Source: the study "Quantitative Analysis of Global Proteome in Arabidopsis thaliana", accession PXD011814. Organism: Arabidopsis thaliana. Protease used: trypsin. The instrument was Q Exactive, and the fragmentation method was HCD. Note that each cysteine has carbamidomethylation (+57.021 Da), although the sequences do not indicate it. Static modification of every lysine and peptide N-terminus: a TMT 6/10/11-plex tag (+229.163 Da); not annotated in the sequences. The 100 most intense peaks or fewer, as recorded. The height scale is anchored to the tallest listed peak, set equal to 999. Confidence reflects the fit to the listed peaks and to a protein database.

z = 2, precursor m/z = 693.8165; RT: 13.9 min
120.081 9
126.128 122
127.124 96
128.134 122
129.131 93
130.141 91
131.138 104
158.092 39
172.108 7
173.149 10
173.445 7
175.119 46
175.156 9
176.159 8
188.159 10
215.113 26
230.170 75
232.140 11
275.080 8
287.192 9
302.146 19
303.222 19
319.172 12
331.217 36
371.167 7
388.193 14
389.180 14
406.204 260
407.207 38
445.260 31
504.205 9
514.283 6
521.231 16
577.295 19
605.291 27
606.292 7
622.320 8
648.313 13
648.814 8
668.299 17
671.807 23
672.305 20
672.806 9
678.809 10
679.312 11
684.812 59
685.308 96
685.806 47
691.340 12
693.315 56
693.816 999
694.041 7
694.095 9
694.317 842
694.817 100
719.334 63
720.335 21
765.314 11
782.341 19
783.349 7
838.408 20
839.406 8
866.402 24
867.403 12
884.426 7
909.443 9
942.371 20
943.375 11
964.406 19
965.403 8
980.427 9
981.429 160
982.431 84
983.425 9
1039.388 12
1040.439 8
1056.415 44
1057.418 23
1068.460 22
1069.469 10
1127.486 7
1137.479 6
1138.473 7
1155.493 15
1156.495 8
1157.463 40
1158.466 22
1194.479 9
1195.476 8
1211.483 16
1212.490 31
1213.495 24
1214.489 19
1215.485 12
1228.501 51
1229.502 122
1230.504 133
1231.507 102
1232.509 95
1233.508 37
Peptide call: TNCNFDSSGR - 0.99
Precursor error: -0.9 ppm
Share of listed intensity explained: 80%
Backbone bonds with an ion: 9 of 9
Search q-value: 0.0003
Peak assignments: p^2+ at 693.816; p^2+ 13C at 694.317; y4 at 406.204; b6 at 981.429; reporter at 128.134; reporter at 126.128; reporter at 131.138; p^2+ 13C2 at 694.817; p-NH3^2+ at 685.308; reporter at 127.124; reporter at 129.131; reporter at 130.141; b6 13C at 982.431; tag ion at 230.170; b4 at 719.334; p-H2O^2+ at 684.812; p-NH3^2+ 13C at 685.806; y1 at 175.119; y9 at 1056.415; y1-NH3 at 158.092; y4 13C at 407.207; b1 at 331.217; b2 at 445.260; b3 at 605.291; y2-NH3 at 215.113; b5 at 866.402; y9 13C at 1057.418; b7 at 1068.460; b4 13C at 720.335; a5 at 838.408; y8 at 942.371; y3-NH3 at 302.146; a1 at 303.222; b6-NH3 at 964.406; y7 at 782.341; a3 at 577.295; y6 at 668.299; y5 at 521.231; b8 at 1155.493; y4-NH3 at 389.180; y4-H2O at 388.193; y9-NH3 at 1039.388; b5 13C at 867.403; y3 at 319.172; a4 at 691.340; y7-NH3 at 765.314; y2 at 232.140; y8 13C at 943.375; b7 13C at 1069.469; immonium F at 120.081; y5-NH3 at 504.205; b8 13C at 1156.495; a5 13C at 839.406; internal NC at 275.080; b6-NH3 13C at 965.403; b8-NH3 at 1138.473; y7 13C at 783.349; b3 13C at 606.292; b8-H2O at 1137.479